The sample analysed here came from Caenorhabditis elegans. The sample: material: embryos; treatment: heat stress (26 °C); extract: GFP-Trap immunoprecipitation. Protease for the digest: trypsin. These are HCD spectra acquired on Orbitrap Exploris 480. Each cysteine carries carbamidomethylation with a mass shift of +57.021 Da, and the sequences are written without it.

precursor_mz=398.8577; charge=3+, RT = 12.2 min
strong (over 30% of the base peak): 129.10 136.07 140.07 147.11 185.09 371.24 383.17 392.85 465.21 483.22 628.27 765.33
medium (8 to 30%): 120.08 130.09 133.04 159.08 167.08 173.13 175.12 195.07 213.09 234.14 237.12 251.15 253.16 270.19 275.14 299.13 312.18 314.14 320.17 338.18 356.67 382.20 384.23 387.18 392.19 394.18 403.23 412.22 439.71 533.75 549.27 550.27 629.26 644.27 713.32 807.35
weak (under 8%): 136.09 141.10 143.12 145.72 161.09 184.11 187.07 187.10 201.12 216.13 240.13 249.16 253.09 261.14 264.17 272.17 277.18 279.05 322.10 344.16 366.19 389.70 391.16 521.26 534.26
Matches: {"QTSLHYACSK": 0.99}
PTMs: only the fixed ones | Calculated monoisotopic mass: 1193.5499 Da | Protein's organism: Caenorhabditis elegans | Observed mass: 1193.551 Da
What each peak is: y1-H2O (129.10), y1-NH3 (130.09), imm(C(cam)) (133.04), imm(Y) (136.07), y1 (147.11), SL-CO internal (173.13), SL internal (201.12), b2-NH3 (213.09), y2-H2O (216.13), y2 (234.14), LH internal (251.15), b5-H2O²⁺ (275.14), b3-H2O (299.13), SLH-H2O internal (320.17), SLH internal (338.18), b6-H2O²⁺ (356.67), y6²⁺ (383.17), b7-H2O²⁺ (392.19), precursor-H2O³⁺ (392.85), y3 (394.18), b4-H2O (412.22), y7²⁺ (439.71), y4 (465.21), y8²⁺ (483.22), y9²⁺ (533.75), b5-H2O (549.27), b5-NH3 (550.27), y5 (628.27), b6-NH3 (713.32), y6 (765.33)